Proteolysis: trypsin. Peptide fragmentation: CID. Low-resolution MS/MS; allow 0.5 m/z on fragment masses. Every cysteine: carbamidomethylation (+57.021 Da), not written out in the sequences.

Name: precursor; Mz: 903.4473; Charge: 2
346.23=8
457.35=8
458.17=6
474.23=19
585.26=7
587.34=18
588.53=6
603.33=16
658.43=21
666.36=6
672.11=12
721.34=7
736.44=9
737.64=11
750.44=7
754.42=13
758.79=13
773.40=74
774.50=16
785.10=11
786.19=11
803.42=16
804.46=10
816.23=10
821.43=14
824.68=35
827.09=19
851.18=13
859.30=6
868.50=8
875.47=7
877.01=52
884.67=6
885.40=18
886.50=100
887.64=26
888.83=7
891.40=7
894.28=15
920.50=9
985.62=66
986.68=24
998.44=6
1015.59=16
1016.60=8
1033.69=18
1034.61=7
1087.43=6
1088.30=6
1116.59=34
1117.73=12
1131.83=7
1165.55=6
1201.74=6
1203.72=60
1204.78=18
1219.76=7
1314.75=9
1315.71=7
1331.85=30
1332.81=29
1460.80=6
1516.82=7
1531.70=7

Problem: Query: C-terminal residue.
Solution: Lysine, symbol K.

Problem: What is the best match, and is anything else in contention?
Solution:
1. SAMGQQSMVIDAIQAGAK	very high, 99%

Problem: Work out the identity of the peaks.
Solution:
y9	886.50
y8	773.40
y10	985.62
y12	1203.72
y16²⁺	824.68
y11	1116.59
y13	1331.85
y9+i	887.64
y10+i	986.68
y7	658.43
y5	474.23
y12+i	1204.78
y6	587.34
b10	1033.69
b10-H2O	1015.59
b8-H2O	803.42
y8+i	774.50
b6	603.33
parent-H2O²⁺	894.28
b8	821.43
y17-H2O²⁺	851.18
y11+i	1117.73
b13-H2O or y13-NH3	1314.75
b9	920.50
b5-H2O or y5-NH3	457.35
y4	346.23
y9-H2O	868.50
b10+i	1034.61
b6-H2O	585.26
b15	1531.70
b12	1219.76
y15	1516.82
y13²⁺	666.36
b14	1460.80
y6+i	588.53
b12-H2O	1201.74

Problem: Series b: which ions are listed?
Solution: b6, b8, b9, b10, b12, b14 and b15.